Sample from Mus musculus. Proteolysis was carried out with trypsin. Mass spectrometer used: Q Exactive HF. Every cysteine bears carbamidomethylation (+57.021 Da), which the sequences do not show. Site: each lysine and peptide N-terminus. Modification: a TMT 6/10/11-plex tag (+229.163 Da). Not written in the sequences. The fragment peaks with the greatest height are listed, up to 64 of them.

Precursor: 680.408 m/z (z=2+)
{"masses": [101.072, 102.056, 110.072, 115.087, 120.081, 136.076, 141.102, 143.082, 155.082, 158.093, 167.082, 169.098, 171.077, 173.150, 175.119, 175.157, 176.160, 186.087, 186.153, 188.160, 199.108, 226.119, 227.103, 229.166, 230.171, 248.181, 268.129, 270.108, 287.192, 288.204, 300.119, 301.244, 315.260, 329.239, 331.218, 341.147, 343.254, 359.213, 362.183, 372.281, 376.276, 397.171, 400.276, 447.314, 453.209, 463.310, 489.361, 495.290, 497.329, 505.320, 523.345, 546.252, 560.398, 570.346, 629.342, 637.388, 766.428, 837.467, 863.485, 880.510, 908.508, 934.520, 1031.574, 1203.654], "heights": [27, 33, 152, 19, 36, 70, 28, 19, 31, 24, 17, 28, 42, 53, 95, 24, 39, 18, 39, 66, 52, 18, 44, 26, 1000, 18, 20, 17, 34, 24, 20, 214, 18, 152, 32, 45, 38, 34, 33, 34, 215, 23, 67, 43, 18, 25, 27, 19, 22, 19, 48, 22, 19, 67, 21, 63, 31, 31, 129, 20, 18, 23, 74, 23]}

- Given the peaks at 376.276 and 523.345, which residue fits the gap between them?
  That is a gap of 147.069, so it matches phenylalanine (F) (residue mass 147.068).

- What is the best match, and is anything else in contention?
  {"VPAPENFK": "very strong"}

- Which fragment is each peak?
  y1: 376.276
y2: 523.345
y3: 637.388
y4: 766.428
y5: 863.485
y6: 934.520
y7: 1031.574
b1: 329.239
b3: 497.329
b6: 837.467
a1: 301.244
int(PEN): 341.147
E immonium: 102.056
F immonium: 120.081
cleaved tag: 230.171

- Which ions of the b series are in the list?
  b1, b3 and b6.

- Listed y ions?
  y1, y2, y3, y4, y5, y6 and y7.